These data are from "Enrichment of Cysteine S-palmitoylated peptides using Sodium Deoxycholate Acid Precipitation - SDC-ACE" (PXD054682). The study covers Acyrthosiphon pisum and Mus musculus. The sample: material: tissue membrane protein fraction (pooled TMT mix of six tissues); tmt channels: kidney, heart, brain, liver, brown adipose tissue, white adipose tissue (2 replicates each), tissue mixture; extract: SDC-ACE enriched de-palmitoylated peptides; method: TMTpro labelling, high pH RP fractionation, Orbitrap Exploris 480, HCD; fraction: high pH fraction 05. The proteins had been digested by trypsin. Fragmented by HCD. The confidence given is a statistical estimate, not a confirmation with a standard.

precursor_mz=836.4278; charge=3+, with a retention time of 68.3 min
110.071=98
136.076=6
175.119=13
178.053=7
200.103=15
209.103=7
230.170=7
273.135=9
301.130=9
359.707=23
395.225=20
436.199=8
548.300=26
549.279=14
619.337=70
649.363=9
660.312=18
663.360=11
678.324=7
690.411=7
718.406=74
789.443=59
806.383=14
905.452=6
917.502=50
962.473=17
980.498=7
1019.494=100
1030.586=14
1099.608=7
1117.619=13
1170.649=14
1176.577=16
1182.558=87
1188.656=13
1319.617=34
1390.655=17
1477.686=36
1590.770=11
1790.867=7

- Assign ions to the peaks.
  175.119 → y1
436.199 → y3
549.279 → y4
678.324 → y5
806.383 → y6
905.452 → y7
962.473 → y8
1019.494 → y9
1182.558 → y10
1319.617 → y11
660.312 → y11^2
1390.655 → y12
1477.686 → y13
1590.770 → y14
980.498 → y18^2
548.300 → b3
619.337 → b4
718.406 → b5
789.443 → b6
917.502 → b7
1030.586 → b8
1117.619 → b9
1188.656 → b10
663.360 → b11^2
1099.608 → b9-H2O
1170.649 → b10-H2O
690.411 → a5
200.103 → int. AQ
209.103 → int. AH
273.135 → int. HY-CO
301.130 → int. HY
110.071 → immonium H
136.076 → immonium Y

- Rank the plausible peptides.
  [TMTpro]-GADAVAQISAHYGGVQEIC[Carbamidomethyl]TR (near certain, 99%)

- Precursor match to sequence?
  Since the calculated m/z is 836.4259, the error works out to +2.3 ppm.

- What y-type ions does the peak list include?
  y1, y3, y4, y5, y6, y7, y8, y9, y10, y11, y12, y13, y14 and y18.

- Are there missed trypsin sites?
  Zero.

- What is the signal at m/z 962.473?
  The peak at m/z 962.473 is assigned to y8, which represents the last 8 residues (GVQEICTR), charge 1+.